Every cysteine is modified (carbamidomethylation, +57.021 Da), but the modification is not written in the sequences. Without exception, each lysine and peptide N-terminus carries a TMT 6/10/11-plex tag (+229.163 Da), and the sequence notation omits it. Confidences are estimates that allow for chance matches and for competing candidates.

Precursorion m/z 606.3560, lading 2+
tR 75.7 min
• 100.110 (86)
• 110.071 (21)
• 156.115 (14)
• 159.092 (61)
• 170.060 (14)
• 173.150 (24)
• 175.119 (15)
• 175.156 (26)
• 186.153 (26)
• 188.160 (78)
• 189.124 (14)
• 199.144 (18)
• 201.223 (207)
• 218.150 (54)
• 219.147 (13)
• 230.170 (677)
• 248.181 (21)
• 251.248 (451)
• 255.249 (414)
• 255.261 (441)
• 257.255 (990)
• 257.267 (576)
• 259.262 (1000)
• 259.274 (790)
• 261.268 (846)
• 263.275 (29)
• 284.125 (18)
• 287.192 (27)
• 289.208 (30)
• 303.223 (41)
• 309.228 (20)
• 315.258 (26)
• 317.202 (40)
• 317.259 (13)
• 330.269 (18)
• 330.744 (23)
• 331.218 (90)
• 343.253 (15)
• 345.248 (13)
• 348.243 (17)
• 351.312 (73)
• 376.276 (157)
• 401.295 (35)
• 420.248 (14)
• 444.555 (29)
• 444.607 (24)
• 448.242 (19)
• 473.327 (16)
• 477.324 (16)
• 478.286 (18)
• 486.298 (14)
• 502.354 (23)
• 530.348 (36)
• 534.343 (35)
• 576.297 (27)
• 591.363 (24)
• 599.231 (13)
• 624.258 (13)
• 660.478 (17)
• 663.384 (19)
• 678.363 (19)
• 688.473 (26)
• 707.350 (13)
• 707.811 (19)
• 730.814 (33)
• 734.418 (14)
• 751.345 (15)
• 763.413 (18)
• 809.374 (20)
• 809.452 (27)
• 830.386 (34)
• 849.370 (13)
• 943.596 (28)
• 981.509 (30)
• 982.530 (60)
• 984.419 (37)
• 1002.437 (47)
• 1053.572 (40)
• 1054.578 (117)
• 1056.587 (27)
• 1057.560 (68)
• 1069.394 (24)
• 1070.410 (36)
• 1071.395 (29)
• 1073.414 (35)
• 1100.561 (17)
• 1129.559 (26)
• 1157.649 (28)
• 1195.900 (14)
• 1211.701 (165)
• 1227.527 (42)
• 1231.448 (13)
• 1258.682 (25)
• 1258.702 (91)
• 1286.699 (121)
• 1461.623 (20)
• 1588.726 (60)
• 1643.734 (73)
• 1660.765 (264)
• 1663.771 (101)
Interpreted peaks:
ion	m/z
intact tag	230.170
prec	1211.701
y1	376.276
b1	331.218
a1	303.223
y3	534.343
b4	678.363
y4	663.384
b2	478.286
y5	734.418
Peptide matches:
1. TFAESAK [90%]
PTMs: only the fixed ones | Bond coverage: 5 of 6 | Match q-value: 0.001 | Source protein: Laminin, gamma 1 (MGAL_10B079776, A0A8B6GPC6)

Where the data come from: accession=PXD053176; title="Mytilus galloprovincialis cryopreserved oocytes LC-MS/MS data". Source species: Mytilus galloprovincialis. Sample conditions: material: oocytes; multiplexed conditions: seawater control, DMSO 1.5 M, ethylene glycol 1.5 M, each cryoprotectant with flash freezing or monitored slow freezing; fraction: 4. Protein digestion was performed with trypsin. MS instrument: LTQ Orbitrap Elite.